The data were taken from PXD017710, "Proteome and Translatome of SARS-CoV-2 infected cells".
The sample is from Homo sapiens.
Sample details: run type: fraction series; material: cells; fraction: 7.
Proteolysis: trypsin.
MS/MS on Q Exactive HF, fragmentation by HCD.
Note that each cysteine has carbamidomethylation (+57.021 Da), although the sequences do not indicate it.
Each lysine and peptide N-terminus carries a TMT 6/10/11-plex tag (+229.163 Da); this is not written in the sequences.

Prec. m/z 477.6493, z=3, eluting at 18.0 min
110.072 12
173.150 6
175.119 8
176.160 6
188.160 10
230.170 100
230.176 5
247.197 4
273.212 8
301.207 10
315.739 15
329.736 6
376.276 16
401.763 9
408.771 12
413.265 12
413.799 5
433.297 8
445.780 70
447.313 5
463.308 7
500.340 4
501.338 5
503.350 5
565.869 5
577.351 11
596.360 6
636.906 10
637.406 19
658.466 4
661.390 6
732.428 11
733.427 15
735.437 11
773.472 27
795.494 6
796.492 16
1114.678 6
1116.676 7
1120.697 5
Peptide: AKPVNSK
Confidence: 99%
PTMs: only the fixed ones
Formula: C56[13C]12H118N13[15N]3O16
Calculated mass: 1429.9225 Da
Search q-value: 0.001
Protein: Fatty acid CoA ligase Acsl3 (ACSL3, O95573)
Residues whose order the peaks leave open: P3-V4
Fragment ions: 230.170: whole tag | 273.212: a1 | 301.207: b1 | 329.736: b2++ | 376.276: y1 | 463.308: y2 | 565.869: y6++ | 577.351: y3 | 658.466: b2 | 773.472: y5